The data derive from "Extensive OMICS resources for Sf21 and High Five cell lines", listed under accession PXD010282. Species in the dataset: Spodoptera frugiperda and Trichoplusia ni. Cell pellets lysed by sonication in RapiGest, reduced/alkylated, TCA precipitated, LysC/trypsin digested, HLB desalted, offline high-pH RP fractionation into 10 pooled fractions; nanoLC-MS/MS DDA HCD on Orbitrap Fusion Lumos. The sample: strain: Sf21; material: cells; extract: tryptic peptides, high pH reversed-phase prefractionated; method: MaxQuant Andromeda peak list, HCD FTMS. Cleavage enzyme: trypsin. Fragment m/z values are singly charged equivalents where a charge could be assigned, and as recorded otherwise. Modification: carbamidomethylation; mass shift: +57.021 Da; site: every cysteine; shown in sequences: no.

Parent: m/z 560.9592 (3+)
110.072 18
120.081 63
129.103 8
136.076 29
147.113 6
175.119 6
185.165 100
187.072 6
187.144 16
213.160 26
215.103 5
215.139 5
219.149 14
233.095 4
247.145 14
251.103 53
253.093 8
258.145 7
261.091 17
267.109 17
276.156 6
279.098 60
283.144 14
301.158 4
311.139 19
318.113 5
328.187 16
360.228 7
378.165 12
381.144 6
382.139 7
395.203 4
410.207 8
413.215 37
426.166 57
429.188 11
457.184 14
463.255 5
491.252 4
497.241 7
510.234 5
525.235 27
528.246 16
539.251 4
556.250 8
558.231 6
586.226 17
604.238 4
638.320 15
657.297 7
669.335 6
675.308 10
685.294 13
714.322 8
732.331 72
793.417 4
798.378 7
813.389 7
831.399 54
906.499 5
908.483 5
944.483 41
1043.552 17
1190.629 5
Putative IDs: {"LVDYFVIVGFDHEK": "high, 99%"}
Mods: none | Chemical formula: C81H117N17O22 | Mass error: -0.1 ppm | Neutral mass: 1679.856 Da | Order taken from the database: L1-V2
What each peak is:
110.072 18 Imm-H
120.081 63 Imm-F
129.103 8 y1-H2O
136.076 29 Imm-Y
147.113 6 y1
175.119 6 ?
185.165 100 a2
187.072 6 ?
187.144 16 ?
213.160 26 b2
215.103 5 internal VD
215.139 5 ?
219.149 14 internal FV-CO
233.095 4 ?
247.145 14 internal FV
251.103 53 internal DY-CO
253.093 8 internal DH
258.145 7 y2-H2O
261.091 17 ?
267.109 17 internal HE
276.156 6 y2
279.098 60 internal DY
283.144 14 internal YF-CO
301.158 4 ?
311.139 19 internal YF
318.113 5 ?
328.187 16 b3
360.228 7 internal FVI
378.165 12 internal VDY
381.144 6 ?
382.139 7 internal DHE
395.203 4 y3-H2O
410.207 8 internal YFV
413.215 37 y3
426.166 57 internal DYF
429.188 11 ?
457.184 14 internal GFDH
463.255 5 a4
491.252 4 b4
497.241 7 ?
510.234 5 y4-H2O
525.235 27 internal VDYF
528.246 16 y4
539.251 4 ?
556.250 8 ?
558.231 6 ?
586.226 17 ?
604.238 4 ?
638.320 15 b5
657.297 7 y5-H2O
669.335 6 ?
675.308 10 y5
685.294 13 ?
714.322 8 y6-H2O
732.331 72 y6
793.417 4 ?
798.378 7 ?
813.389 7 y7-H2O
831.399 54 y7
906.499 5 ?
908.483 5 ?
944.483 41 y8
1043.552 17 y9
1190.629 5 y10